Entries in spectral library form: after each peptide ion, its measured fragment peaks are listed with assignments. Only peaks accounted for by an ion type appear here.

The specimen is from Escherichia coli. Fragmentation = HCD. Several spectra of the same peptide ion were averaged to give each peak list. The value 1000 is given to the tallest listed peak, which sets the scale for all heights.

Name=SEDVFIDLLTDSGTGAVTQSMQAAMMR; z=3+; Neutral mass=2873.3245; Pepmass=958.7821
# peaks
197.128	56 "int(LT-18)"
199.180	46 "int(LL-28)"
201.123	155 "int(VT)"
215.103	48 "int(DV)"
215.139	84 "int(LT)"
217.082	265 "b2"
227.176	52 "int(LL)"
228.134	100 "int(GAV)"
233.165	56 "int(FI-28)"
261.159	55 "int(FI)"
271.140	101 "int(QAA)"
306.159	149 "y2"
332.108	781 "b3"
362.170	88 "int(DVF)"
376.187	149 "int(FID)"
403.182	224 "a4"
413.166	75 "b4-18"
431.178	301 "b4"
437.200	306 "y3"
508.237	265 "y4"
550.252	85 "a5"
560.231	128 "b5-18"
578.245	222 "b5"
579.272	338 "y5"
673.314	67 "b6-18"
691.327	119 "b6"
707.333	332 "y6"
806.357	125 "b7"
838.372	327 "y7"
919.442	130 "b8"
925.403	732 "y8"
1053.462	425 "y9"
1154.510	1000 "y10"
1253.585	376 "y11"
1381.642	175 "y13"
//
Confidence: 99%

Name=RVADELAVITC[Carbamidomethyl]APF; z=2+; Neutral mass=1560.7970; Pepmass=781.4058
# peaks
120.081	76 "immonium F"
133.043	39 "immonium C(cam)"
141.102	33 "int(AP-28)"
169.097	45 "int(AP)"
185.128	35 "int(LA)"
197.128	30 "int(IT-18)"
215.139	26 "int(IT)"
263.139	1000 "y2"
333.122	37 "int(TC[Carbamidomethyl]A)"
334.176	80 "y3"
442.240	72 "b4"
571.283	27 "b5"
684.367	30 "b6"
755.404	159 "b7"
826.478	55 "a8"
854.472	280 "b8"
939.560	41 "a9"
967.557	105 "b9"
1050.593	31 "b10-18"
1068.604	30 "b10"
1200.639	26 "a11"
1228.635	61 "b11"
1271.677	229 "a12"
1299.672	209 "b12"
//
Confidence: 99%